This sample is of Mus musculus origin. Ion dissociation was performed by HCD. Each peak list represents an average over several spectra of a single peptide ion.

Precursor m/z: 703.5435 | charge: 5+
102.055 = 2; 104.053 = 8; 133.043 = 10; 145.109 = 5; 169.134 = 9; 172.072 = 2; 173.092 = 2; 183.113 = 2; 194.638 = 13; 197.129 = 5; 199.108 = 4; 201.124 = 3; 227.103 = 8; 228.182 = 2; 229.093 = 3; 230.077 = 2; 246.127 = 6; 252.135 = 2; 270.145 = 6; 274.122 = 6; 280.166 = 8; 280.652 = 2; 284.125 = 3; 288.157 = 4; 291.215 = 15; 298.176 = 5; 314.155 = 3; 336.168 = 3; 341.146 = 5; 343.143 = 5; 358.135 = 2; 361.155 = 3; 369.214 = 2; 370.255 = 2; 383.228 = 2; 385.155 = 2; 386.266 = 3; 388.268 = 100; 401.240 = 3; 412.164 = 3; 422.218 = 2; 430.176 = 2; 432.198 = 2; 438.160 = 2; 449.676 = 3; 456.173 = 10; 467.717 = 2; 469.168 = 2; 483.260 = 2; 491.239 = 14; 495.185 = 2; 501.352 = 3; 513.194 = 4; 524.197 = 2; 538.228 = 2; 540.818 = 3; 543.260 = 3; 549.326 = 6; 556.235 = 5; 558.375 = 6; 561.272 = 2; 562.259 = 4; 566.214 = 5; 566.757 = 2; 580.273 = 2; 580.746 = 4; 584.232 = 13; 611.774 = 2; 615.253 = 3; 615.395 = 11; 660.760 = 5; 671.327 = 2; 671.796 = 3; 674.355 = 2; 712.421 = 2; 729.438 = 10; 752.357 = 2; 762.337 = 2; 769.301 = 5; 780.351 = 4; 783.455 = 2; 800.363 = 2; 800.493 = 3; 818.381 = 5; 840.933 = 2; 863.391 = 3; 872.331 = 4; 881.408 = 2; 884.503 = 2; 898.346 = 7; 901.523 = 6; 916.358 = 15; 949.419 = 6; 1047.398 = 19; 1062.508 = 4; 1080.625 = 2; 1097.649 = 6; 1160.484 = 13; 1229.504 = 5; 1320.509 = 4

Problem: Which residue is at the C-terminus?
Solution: K, that is, lysine.

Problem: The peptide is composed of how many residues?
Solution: 31 amino acid residues.

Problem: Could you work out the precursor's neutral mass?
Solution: M = (m/z − 1.00728) × 5 = 3512.681 Da.

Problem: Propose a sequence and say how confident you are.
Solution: (itraq4)-NYS(ph)PTEMIC(cam)ISSLLPEGGDGAPVTANGGLPK(itraq4)
How sure: 0.99

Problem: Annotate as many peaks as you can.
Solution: y2 = 388.27, b7 = 1047.40, b6 = 916.36, y1 = 291.22, b3-H3PO4 = 491.24, y2++ = 194.64, b8 = 1160.48, y5 = 615.40, imm C(cam) = 133.04, internal PEGGD = 456.17, y6 = 729.44, internal PV-CO = 169.13, internal PE = 227.10, imm M = 104.05, internal PVT-H2O = 280.17, b6-H2O = 898.35, b7-H3PO4 = 949.42, y10++ = 549.33, internal IC(cam)-CO = 246.13, y10 = 1097.65, y4 = 558.38, internal IC(cam) = 274.12, y8 = 901.52, internal ISS-H2O = 270.15, b6-H3PO4 = 818.38, b5-H2O = 769.30, internal C(cam)IS-H2O = 343.14, internal PEGG = 341.15, tag ion = 145.11, internal PV = 197.13, internal PVT = 298.18, b9 = 1320.51, internal PT = 199.11, internal PEGGDG = 513.19, b8-H3PO4 = 1062.51, internal ISS = 288.16, internal PEG = 284.13, y10-NH3++ = 540.82, internal NGG = 229.09, internal C(cam)IS = 361.16, y3 = 501.35, internal IS = 201.12, internal ISSL = 401.24, y8-NH3 = 884.50, internal IS-H2O = 183.11, y17++ = 840.93, internal TA = 173.09, y10-NH3 = 1080.63, y2-H2O = 370.26, internal NG = 172.07, y7-NH3 = 783.46, b2 = 422.22, internal GGD = 230.08, internal PVTAN = 483.26, imm E = 102.06, internal APVT = 369.21

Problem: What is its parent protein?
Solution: P-selectin glycoprotein ligand 1 (Selplg, Q62170), residues 343 to 373.

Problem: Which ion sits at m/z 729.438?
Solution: The identity of the m/z 729.438 peak is y6: the last 6 residues (NGGLPK), charge 1+.

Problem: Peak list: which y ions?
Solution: y1, y2, y3, y4, y5, y6, y8, y10 and y17.